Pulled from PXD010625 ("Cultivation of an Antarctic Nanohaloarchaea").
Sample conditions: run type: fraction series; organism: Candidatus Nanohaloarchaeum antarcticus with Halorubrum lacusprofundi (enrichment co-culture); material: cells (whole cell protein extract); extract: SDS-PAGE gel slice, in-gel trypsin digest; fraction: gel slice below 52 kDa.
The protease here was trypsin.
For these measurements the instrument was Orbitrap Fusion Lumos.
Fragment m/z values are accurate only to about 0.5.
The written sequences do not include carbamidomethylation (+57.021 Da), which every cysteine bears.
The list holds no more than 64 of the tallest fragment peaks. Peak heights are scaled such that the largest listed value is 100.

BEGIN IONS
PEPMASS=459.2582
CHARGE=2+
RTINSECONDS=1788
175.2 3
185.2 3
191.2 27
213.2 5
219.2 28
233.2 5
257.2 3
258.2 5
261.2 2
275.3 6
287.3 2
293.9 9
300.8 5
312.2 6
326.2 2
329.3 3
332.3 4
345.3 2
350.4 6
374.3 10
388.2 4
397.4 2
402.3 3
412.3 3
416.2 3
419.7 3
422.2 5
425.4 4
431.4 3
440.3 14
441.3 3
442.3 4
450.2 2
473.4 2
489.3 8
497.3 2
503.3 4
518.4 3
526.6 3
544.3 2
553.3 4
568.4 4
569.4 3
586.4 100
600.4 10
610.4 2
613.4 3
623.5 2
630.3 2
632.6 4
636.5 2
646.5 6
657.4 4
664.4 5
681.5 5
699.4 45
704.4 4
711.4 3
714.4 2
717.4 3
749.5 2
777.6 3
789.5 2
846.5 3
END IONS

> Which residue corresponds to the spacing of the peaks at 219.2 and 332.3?
Observed difference: 113.1. Matching residue: leucine or isoleucine (L/I). Residue mass: 113.1.

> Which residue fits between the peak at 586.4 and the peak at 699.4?
Taking the difference yields 113.0, in agreement with leucine or isoleucine (L/I), residue mass 113.1.

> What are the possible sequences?
AFLPDVQK, probability 0.99

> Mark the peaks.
{"y2+": 275.3, "y3+": 374.3, "y4+": 489.3, "y5+": 586.4, "y5++": 293.9, "y6+": 699.4, "y7+": 846.5, "b2+": 219.2, "b3+": 332.3, "b5+": 544.3, "y2-H2O+": 257.2, "y2-NH3+": 258.2, "y5-H2O+": 568.4, "y6-H2O+": 681.5, "a2+": 191.2}

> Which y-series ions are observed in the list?
y2, y3, y4, y5, y6 and y7.

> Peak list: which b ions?
b2, b3 and b5.